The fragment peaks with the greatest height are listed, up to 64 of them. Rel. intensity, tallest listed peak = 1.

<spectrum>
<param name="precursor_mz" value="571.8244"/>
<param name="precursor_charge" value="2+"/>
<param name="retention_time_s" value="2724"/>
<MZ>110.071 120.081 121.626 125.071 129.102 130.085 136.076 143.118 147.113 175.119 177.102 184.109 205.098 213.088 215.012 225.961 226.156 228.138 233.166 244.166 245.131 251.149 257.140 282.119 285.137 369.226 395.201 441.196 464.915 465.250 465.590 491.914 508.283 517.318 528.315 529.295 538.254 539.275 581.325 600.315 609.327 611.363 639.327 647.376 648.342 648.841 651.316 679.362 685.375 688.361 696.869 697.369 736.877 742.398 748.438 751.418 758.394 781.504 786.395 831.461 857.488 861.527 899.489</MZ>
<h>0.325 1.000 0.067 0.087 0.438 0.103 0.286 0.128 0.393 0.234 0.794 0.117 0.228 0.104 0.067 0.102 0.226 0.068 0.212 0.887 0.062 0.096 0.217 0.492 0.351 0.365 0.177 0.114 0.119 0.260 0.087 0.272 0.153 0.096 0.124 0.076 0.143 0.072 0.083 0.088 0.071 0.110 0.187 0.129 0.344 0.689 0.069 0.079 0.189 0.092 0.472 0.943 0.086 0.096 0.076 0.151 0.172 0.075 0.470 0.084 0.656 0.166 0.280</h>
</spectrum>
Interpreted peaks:
120.081	immonium F
244.166	y(2)+
282.119	b(2)+
786.395	b(6)+
129.102	y(1)-H2O+
147.113	y(1)+
110.071	immonium H
899.489	b(7)+
226.156	y(2)-H2O+
639.327	b(5)+
395.201	b(3)+
861.527	y(7)+
508.283	b(4)+
528.315	y(8)++
130.085	y(1)-NH3+
748.438	y(6)+
Likeliest peptide: SH(+57.02)ILMFLPK
ID confidence: 0.65
Also possible: (+57.02)-SHILMFLPK (confidence 0.05)

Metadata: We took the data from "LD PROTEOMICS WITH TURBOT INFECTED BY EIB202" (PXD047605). In terms of species, the sample is from Scophthalmus maximus. Sample details: material: liver lipid droplets; time: 48 hours post-injection; treatment: PBS injection (control). The digesting enzyme was trypsin. MS instrument: Q Exactive HF | fragmentation: HCD.